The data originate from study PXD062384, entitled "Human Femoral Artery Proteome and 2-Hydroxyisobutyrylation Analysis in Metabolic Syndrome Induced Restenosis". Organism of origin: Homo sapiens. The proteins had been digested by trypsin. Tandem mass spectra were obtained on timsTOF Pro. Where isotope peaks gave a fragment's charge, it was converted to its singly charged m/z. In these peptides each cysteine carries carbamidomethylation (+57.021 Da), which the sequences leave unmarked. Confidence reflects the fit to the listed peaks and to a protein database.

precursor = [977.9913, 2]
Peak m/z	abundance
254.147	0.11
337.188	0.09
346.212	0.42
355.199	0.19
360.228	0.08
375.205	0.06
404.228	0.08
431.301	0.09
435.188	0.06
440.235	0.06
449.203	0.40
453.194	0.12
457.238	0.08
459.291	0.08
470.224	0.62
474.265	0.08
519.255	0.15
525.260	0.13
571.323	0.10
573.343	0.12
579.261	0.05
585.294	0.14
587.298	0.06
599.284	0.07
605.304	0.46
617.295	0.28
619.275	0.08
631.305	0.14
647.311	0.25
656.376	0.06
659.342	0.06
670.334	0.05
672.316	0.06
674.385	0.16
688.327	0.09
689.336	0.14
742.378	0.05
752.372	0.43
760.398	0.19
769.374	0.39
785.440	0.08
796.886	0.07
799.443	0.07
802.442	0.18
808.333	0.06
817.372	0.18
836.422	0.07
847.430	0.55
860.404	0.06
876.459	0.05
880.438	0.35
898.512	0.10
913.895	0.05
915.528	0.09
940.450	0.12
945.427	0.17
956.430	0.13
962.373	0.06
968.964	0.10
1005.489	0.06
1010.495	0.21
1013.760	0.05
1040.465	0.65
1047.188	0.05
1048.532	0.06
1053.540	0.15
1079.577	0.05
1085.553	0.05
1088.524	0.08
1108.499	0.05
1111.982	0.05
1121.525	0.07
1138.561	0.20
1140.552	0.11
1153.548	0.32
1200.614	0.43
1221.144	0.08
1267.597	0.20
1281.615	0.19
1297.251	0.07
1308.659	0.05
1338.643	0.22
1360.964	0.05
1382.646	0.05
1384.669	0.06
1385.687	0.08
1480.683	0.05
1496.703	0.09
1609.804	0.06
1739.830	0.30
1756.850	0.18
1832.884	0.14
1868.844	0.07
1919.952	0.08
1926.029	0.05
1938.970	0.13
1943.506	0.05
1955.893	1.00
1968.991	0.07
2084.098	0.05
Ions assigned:
mz,ion
346.212,b3+
360.228,int VFL
375.205,int FLN
431.301,a4+
449.203,y4+
457.238,int LNTQ
459.291,b4+
573.343,b5+
587.298,y5-H2O+
605.304,y5+
656.376,b6-H2O+
674.385,b6+
752.372,y6+
796.886,y13-NH3++
802.442,b7+
880.438,y7+
898.512,b8-NH3+
915.528,b8+
1040.465,y8+
1153.548,y9+
1281.615,y10+
1382.646,y11+
1496.703,y12+
1609.804,y13+
1739.830,y14-NH3+
1756.850,y14+
Proposed sequence: VVFLNTQLCQFRPDAF
How sure: 0.99
PTMs: only the fixed ones
Explained intensity: 34%
Source protein: Carboxypeptidase N subunit 2 (CPN2, P22792)
Taxon: Homo sapiens
Measured neutral mass: 1953.968 Da